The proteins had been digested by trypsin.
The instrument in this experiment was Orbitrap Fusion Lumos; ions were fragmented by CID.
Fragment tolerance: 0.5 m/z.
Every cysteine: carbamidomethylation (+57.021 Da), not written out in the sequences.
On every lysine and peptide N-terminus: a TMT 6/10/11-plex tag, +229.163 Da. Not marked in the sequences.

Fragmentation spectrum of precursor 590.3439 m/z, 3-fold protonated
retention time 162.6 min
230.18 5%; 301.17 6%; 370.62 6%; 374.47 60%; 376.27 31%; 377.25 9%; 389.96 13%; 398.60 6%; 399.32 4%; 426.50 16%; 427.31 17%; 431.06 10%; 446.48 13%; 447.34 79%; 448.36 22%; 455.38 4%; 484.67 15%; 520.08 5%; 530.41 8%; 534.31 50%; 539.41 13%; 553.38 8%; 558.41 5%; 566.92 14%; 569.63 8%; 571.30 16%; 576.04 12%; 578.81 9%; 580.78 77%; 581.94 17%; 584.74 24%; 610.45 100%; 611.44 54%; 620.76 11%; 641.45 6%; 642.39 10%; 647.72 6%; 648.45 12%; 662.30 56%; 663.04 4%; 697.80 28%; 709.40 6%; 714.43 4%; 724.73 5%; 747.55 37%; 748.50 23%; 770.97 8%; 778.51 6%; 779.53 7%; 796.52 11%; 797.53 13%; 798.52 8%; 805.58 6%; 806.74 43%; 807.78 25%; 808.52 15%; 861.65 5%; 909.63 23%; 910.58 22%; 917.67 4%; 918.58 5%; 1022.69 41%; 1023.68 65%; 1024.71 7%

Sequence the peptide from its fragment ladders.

A precursor at m/z 590.3439 with charge 3+ means a neutral mass of 1768.010 Da.

y series, reading in from the C-terminus, initial value water plus a proton (19.018):
y1 376.27: +357.25 = K(+229.16)
y2 447.34: +71.07 = A
y3 610.45: +163.11 = Y
y4 747.55: +137.10 = H
What is left from the last y ion to MH+: 1021.47 = an unassigned stretch

We read the b series from the N-terminus, starting from a proton (1.007):
b(n) 709.40: +708.39 = an unassigned stretch
b(n) 796.52: +87.12 = S
b(n) 909.63: +113.11 = L/I
b(n) 1022.69: +113.06 = L/I

So far the sequence reads [708.39]SLLHYAK, with masses in place of the unread parts. L = Leu or Ile.

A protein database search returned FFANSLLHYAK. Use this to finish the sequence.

708.39 = [TMT6plex]-FFAN (calculated 708.380)
The whole peptide comes to 1768.008 Da, against 1768.010 measured.

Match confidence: confident
Fragment annotation: 374.47 y4++ | 376.27 y1+ | 389.96 b5-H2O++ | 431.06 y5++ | 446.48 b6-H2O++ | 447.34 y2+ | 448.36 y2+ iso1 | 455.38 b6++ | 580.78 b8++ | 584.74 precursor-H2O+++ | 610.45 y3+ | 662.30 b9++ | 697.80 b10++ | 709.40 b4+ | 747.55 y4+ | 748.50 y4+ iso1 | 778.51 b5-H2O+ | 779.53 b5-NH3+ | 796.52 b5+ | 909.63 b6+ | 1022.69 b7+